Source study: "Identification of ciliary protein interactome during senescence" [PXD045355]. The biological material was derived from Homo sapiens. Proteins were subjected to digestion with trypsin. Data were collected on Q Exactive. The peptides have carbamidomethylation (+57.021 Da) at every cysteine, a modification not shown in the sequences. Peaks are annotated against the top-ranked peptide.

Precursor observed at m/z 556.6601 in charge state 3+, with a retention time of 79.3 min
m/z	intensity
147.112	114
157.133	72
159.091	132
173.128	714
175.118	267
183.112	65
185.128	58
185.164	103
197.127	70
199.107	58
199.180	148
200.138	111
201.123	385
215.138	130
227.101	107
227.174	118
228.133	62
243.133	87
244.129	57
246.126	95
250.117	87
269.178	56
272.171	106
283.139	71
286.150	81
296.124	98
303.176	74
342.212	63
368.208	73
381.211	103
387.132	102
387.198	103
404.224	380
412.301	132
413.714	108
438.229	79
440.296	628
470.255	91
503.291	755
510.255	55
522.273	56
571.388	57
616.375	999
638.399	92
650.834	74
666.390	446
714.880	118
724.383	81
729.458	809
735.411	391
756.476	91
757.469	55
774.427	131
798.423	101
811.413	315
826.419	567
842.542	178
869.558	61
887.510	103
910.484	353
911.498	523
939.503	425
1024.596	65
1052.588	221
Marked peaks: {"VT-CO internal": 173.128, "y1": 175.118, "VT-H2O internal": 183.112, "PE-CO internal": 199.107, "IL-CO internal": 199.180, "VT internal": 201.123, "PE internal": 227.101, "IL internal": 227.174, "b5++": 269.178, "y2-NH3": 286.150, "y2": 303.176, "PEC internal": 387.132, "y3-NH3": 387.198, "y3": 404.224, "a4": 412.301, "b7++": 413.714, "b4": 440.296, "b8++": 470.255, "y4": 503.291, "y5": 616.375, "a6": 638.399, "b6": 666.390, "y6": 729.458, "a7": 798.423, "b7": 826.419, "y7": 842.542, "b8": 939.503, "a9": 1024.596, "b9": 1052.588}
Proposed peptide: RLGIPECILLVTQR [very high, 99%]
Mods: only the fixed ones | Molecular formula: C73H130N22O20S | Theoretical neutral mass: 1666.9552 Da | Matched intensity: 66% | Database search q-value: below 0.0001 | From protein: A-kinase anchor protein 13 (AKAP13, Q12802) | Taxon: Homo sapiens | Residues the ladder does not order: R1-I4